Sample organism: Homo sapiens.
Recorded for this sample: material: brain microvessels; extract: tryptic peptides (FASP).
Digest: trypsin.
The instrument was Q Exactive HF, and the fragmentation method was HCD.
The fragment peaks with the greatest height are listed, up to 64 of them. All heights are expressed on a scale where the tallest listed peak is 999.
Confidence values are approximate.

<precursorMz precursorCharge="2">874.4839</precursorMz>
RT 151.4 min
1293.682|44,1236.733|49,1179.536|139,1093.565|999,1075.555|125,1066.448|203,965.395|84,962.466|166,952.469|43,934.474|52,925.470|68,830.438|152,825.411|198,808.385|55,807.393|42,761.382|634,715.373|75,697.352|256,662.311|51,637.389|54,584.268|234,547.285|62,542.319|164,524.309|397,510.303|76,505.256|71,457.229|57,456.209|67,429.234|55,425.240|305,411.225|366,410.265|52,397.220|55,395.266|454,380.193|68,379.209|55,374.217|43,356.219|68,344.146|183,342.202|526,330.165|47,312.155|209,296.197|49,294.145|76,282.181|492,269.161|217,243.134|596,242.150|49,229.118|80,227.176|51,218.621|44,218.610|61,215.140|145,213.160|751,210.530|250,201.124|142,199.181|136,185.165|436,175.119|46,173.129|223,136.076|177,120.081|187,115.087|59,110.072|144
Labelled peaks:
110.072 → immonium H
185.165 → a2
213.160 → b2
269.161 → y2
282.181 → IPA internal
312.155 → ELS-H2O internal
330.165 → ELS internal
342.202 → b3
356.219 → LEL internal
379.209 → y3-H2O
380.193 → y3-NH3
397.220 → y3
456.209 → PASAE internal
510.303 → y4
524.309 → b5-H2O
542.319 → b5
547.285 → y10^2
584.268 → PASAEQ internal
637.389 → b6-H2O
925.470 → y8
1075.555 → y10-H2O
1093.565 → y10
1293.682 → y12
Sequence: VLELSIPASAEQIQHL (confident, 99%)
Elemental formula: C78H130N20O25
Bond coverage: 9 of 15
Source protein: Laminin subunit beta-2 (LAMB2, P55268)
Protein positions: 1540-1555
Order not fixed by the main ion series: V1-L2, P7-A8, S9-Q12, H15-L16